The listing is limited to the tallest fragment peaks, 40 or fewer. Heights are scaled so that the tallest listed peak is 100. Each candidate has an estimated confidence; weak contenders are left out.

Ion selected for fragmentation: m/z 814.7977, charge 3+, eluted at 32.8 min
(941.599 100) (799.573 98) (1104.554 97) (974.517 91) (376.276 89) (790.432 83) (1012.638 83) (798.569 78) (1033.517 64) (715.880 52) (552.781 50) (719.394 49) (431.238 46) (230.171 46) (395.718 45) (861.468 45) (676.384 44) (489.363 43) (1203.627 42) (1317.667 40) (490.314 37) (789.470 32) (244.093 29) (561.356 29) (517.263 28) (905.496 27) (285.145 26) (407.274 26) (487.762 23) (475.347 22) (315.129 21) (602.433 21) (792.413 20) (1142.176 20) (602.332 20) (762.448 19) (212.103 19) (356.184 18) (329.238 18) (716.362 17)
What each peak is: 212.103 -> int. PN; 230.171 -> tag ion; 244.093 -> int. DQ; 315.129 -> int. AAGD; 329.238 -> b1; 376.276 -> y1; 407.274 -> y5^2; 489.363 -> y2; 719.394 -> b4; 790.432 -> b5; 861.468 -> b6; 941.599 -> y7; 1012.638 -> y8; 1033.517 -> b8; 1104.554 -> b9; 1203.627 -> b10; 1317.667 -> b11
Candidates:
* (tmt)-VDQFAAGDAVNIAGAPNLLK(tmt): secure
Mods: a TMT 6/10/11-plex tag on the N-terminus and a TMT 6/10/11-plex tag on K20; Theoretical neutral mass: 2441.3684 Da; Matched intensity: 51%; Measured neutral mass: 2441.371 Da; Peptide ends: one end was not made by the enzyme; Order not fixed by the main ion series: D2-F4, G7-D8, G14-A15, P16-L18

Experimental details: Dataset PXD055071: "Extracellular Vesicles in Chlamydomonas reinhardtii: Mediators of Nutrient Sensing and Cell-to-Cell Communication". The sample was taken from Chlamydomonas reinhardtii. The peptides result from digestion with trypsin. Run on Orbitrap Fusion, fragmented with HCD.